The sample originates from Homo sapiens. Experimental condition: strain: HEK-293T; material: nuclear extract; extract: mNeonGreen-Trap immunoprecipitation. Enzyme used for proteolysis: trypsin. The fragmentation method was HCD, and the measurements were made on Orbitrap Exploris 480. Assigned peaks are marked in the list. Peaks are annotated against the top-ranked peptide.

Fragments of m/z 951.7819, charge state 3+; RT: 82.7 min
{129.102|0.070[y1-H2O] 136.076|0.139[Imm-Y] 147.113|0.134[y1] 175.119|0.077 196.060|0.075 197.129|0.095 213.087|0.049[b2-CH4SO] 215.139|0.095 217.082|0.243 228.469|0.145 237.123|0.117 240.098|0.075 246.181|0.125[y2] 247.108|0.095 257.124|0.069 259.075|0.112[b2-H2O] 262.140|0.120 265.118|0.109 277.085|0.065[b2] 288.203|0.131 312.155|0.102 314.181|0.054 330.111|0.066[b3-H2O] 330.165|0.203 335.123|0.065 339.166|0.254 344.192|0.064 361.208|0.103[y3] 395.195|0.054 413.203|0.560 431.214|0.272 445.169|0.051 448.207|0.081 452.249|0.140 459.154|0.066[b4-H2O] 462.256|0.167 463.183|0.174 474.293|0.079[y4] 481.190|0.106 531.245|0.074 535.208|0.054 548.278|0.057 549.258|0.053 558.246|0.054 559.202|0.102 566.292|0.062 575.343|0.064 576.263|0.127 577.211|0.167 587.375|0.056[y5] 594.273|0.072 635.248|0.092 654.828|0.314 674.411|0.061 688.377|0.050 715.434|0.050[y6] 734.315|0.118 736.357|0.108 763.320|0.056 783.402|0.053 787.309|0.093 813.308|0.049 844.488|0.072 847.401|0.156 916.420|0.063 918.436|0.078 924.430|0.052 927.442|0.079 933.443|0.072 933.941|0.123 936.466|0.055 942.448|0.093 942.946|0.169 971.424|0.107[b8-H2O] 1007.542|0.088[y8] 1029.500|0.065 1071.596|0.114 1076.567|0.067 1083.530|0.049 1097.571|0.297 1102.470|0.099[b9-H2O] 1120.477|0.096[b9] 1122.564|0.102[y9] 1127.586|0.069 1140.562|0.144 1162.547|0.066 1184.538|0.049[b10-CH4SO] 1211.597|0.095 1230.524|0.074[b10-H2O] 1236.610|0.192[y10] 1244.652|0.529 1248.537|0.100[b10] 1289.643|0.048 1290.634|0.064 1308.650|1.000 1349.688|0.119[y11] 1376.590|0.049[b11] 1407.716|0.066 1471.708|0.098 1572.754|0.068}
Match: EM[Oxidation]AEIRDQMQQQLNDYEQLLDVK (99%)
Molecular formula: C119H193N33O44S2
Theoretical neutral mass: 2852.3321 Da
Intensity explained: 19%
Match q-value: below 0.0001
Protein's organism: Homo sapiens
Measured neutral mass: 2852.324 Da
Apparently also in the isolation window: TDITYPAGFM[Oxidation]DVISIDK, 2+, precursor 951.47. Ions: b2 217.082, y2 262.140, b3 330.165, b4 431.214, y4 462.256, y5 575.343, b5 594.273, y6 674.411, y8 936.466, y10 1140.562, y11 1211.597, y12 1308.650, y13 1471.708, y14 1572.754